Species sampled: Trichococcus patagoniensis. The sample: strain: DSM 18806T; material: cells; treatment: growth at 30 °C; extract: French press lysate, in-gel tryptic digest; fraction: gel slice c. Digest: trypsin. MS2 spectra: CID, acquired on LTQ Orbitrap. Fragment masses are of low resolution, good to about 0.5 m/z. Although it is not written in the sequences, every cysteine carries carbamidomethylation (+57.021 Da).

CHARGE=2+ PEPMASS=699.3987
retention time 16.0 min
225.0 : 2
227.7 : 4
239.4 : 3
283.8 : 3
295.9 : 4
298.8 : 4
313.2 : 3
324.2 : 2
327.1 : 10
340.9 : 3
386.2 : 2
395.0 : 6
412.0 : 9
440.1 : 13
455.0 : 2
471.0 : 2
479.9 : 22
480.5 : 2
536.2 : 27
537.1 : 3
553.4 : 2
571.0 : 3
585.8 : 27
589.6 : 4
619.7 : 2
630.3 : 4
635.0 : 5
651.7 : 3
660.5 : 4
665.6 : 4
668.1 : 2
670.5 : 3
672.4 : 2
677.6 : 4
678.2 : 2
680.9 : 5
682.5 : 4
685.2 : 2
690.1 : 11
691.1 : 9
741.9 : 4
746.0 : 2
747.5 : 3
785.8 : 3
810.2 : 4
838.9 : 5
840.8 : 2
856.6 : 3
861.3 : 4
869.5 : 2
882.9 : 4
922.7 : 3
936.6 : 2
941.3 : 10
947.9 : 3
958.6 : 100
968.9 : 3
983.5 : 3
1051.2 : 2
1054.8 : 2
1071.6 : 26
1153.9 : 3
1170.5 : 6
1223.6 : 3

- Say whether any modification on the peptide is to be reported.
  No, none.

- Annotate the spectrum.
  958.6 = y9, 536.2 = y10++, 585.8 = y11++, 1071.6 = y10, 479.9 = y9++, 440.1 = b5, 327.1 = b4, 941.3 = y9-NH3, 412.0 = a5, 1170.5 = y11, 861.3 = y8, 1223.6 = b13, 386.2 = y3-H2O

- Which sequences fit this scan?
  GAVVLPNGTGKTQR - 99%